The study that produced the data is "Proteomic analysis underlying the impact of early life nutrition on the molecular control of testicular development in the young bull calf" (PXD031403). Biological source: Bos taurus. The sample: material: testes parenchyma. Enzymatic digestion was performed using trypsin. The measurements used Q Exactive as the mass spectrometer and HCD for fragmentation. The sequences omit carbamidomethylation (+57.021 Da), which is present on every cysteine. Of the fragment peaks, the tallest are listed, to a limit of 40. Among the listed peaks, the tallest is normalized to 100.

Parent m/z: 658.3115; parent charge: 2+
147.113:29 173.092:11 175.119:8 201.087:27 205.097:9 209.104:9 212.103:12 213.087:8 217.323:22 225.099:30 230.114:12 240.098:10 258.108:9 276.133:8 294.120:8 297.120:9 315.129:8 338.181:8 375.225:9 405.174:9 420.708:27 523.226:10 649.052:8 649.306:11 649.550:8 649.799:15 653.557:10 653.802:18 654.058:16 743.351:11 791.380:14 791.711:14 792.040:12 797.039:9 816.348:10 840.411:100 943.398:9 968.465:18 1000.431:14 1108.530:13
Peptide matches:
1. AEFGAPPTDAPDK (99%)
Calculated monoisotopic mass: 1314.6092 Da | Precursor mass error: -0.6 ppm | Bonds covered: 6 of 12 | Protein match: Exosome complex component RRP43 (EXOSC8, Q2KHU3) | Species: Bos taurus | Neutral mass: 1314.608 Da
Fragment assignments: y1+ 147.113, y7+ 743.351, y8+ 840.411, y8++ 420.708, y10+ 968.465, b2+ 201.087, b4+ 405.174, a2+ 173.092, prec-H2O++ 649.306, prec-NH3++ 649.799, int(FG) 205.097, int(PD) 213.087, int(FGA) 276.133